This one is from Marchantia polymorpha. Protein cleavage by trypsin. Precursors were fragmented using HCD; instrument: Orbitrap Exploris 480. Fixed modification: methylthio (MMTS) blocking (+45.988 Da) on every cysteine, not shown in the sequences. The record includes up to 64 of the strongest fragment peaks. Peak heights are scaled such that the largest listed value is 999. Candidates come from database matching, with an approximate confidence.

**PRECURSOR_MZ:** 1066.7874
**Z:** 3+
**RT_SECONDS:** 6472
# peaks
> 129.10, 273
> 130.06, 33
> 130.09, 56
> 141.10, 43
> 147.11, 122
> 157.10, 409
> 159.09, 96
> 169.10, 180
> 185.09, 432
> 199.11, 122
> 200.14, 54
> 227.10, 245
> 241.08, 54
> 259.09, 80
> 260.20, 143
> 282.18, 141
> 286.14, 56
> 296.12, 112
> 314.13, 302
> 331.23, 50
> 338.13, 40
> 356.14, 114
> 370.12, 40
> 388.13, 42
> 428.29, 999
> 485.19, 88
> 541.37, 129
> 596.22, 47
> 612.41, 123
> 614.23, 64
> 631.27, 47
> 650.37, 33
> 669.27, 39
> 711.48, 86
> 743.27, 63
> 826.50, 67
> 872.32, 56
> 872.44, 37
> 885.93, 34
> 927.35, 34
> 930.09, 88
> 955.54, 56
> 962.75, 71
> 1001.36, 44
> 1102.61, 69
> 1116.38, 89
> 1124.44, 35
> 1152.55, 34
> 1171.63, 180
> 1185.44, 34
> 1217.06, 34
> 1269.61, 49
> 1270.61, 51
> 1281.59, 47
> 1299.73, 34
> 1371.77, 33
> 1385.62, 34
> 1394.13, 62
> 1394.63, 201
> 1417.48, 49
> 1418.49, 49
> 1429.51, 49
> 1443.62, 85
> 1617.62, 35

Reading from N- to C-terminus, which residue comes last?
Lysine, symbol K.

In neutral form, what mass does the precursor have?
The neutral mass is 3197.340 Da, from (m/z − 1.00728) × 3.

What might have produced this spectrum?
SPEPEEEEEEEDWDAKS(+79.97)FEDVALPAIK (99%)

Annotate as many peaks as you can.
147.11 y1, 260.20 y2, 331.23 y3, 428.29 y4, 541.37 y5, 612.41 y6, 711.48 y7, 826.50 y8, 955.54 y9, 1102.61 y10, 1269.61 y11, 185.09 b2, 314.13 b3, 669.27 b6, 927.35 b8, 1185.44 b10, 1429.51 b12, 129.10 y1-H2O, 130.09 y1-NH3, 1171.63 y11-H3PO4, 1299.73 y12-H3PO4, 650.37 y12-H3PO4²⁺, 1394.13 y24-H3PO4²⁺, 296.12 b3-H2O, 157.10 a2, 286.14 a3, 141.10 int(PA-CO), 169.10 int(PA), 199.11 int(PE-CO), 200.14 int(AK), 227.10 int(PE), 241.08 int(EE-H2O), 259.09 int(EE), 282.18 int(ALP), 338.13 int(EPE-H2O), 356.14 int(EPE), 370.12 int(EEE-H2O), 388.13 int(EEE), 485.19 int(EPEE), 614.23 int(PEEEE), 743.27 int(PEEEEE), 159.09 Imm-W, 1270.61 y11 isotope, 1394.63 y24-H3PO4²⁺ isotope

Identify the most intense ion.
The peak at m/z 428.29 is y4: the last 4 residues (PAIK), charge 1+.

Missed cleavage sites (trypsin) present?
n = 1; after K16.

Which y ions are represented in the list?
y1, y2, y3, y4, y5, y6, y7, y8, y9, y10 and y11.